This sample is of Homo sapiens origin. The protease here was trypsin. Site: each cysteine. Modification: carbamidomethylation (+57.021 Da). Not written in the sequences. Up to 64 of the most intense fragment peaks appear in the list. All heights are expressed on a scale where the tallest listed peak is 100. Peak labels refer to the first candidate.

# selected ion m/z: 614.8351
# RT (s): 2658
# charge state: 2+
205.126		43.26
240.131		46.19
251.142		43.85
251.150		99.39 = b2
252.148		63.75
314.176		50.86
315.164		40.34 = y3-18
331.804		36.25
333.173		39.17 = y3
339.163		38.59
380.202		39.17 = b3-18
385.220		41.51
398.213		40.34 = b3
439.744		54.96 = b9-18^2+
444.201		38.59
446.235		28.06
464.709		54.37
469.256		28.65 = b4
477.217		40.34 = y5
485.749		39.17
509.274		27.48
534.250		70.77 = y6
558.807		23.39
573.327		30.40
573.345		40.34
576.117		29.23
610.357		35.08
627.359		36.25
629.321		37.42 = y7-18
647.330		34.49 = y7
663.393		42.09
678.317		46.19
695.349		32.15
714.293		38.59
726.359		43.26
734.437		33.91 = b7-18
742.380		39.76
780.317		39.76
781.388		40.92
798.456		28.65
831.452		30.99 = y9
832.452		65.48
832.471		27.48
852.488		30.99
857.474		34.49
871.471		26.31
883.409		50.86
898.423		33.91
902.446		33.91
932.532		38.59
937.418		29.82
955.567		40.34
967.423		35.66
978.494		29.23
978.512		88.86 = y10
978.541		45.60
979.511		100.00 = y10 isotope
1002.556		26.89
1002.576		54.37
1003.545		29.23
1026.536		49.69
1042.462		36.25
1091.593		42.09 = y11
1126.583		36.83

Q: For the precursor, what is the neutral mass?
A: First m/z − 1.00728, then × 2: 1227.656 Da.

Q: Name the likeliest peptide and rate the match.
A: HLFAILGGSEGK
Confidence: 99%

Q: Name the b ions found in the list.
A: b2, b3 and b4.

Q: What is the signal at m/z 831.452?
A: Peak m/z 831.452 -> y9: the last 9 residues (AILGGSEGK), charge 1+.

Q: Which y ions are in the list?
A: y3, y5, y6, y7, y9, y10 and y11.

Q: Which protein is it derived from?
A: Stalled ribosome sensor GCN1 (GCN1, Q92616), residues 341 to 352.